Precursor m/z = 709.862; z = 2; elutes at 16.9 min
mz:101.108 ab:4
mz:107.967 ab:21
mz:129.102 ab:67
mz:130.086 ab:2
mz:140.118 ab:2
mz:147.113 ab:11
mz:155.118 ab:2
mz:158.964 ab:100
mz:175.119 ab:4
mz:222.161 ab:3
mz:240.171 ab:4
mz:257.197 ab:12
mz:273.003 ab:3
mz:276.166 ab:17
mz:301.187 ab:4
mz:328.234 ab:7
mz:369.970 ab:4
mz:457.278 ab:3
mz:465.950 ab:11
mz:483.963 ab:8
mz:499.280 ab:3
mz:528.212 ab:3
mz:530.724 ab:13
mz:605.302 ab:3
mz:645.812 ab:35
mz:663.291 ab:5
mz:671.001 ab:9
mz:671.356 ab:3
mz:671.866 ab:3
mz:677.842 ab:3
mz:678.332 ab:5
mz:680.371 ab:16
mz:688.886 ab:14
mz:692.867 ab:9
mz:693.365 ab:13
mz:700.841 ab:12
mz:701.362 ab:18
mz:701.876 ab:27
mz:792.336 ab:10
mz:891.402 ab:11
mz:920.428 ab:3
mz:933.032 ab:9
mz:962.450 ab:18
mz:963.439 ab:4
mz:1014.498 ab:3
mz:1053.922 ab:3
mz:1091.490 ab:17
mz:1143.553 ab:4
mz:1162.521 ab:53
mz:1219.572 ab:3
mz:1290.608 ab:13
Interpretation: KKAEAVEEEETR (99%)
Chemical formula: C58H99N17O24; Calculated monoisotopic mass: 1417.7049 Da; Explained intensity: 36%; Backbone bonds with an ion: 10 of 11; Neutral mass: 1417.709 Da; Residues whose order the peaks leave open: none
Fragment annotation:
mz:101.108 ab:4 a_1
mz:107.967 ab:21 ?
mz:129.102 ab:67 ?
mz:130.086 ab:2 ?
mz:140.118 ab:2 ?
mz:147.113 ab:11 ?
mz:155.118 ab:2 ?
mz:158.964 ab:100 ?
mz:175.119 ab:4 y_1
mz:222.161 ab:3 ?
mz:240.171 ab:4 b_2-NH3
mz:257.197 ab:12 b_2
mz:273.003 ab:3 ?
mz:276.166 ab:17 y_2
mz:301.187 ab:4 ?
mz:328.234 ab:7 b_3
mz:369.970 ab:4 ?
mz:457.278 ab:3 b_4
mz:465.950 ab:11 ?
mz:483.963 ab:8 ?
mz:499.280 ab:3 ?
mz:528.212 ab:3 ?
mz:530.724 ab:13 ?
mz:605.302 ab:3 ?
mz:645.812 ab:35 y_11++
mz:663.291 ab:5 y_5
mz:671.001 ab:9 ?
mz:671.356 ab:3 ?
mz:671.866 ab:3 ?
mz:677.842 ab:3 ?
mz:678.332 ab:5 ?
mz:680.371 ab:16 ?
mz:688.886 ab:14 ?
mz:692.867 ab:9 ?
mz:693.365 ab:13 ?
mz:700.841 ab:12 prec-H2O++
mz:701.362 ab:18 ?
mz:701.876 ab:27 ?
mz:792.336 ab:10 y_6
mz:891.402 ab:11 y_7
mz:920.428 ab:3 ?
mz:933.032 ab:9 ?
mz:962.450 ab:18 y_8
mz:963.439 ab:4 ?
mz:1014.498 ab:3 b_9
mz:1053.922 ab:3 ?
mz:1091.490 ab:17 y_9
mz:1143.553 ab:4 b_10
mz:1162.521 ab:53 y_10
mz:1219.572 ab:3 ?
mz:1290.608 ab:13 y_11

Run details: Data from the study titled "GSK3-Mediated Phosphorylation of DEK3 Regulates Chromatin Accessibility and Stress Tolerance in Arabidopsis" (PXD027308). organism=Arabidopsis thaliana. Sample conditions: material: seedling nuclei; time: 10 days old; genotype: DEK3 T313D-GFP (phospho-mimic); treatment: GFP immunoprecipitation; extract: anti-GFP pull-down of cross-linked nuclear extract. Digestion enzyme: trypsin. Fragment spectra were generated by HCD and measured on Q Exactive.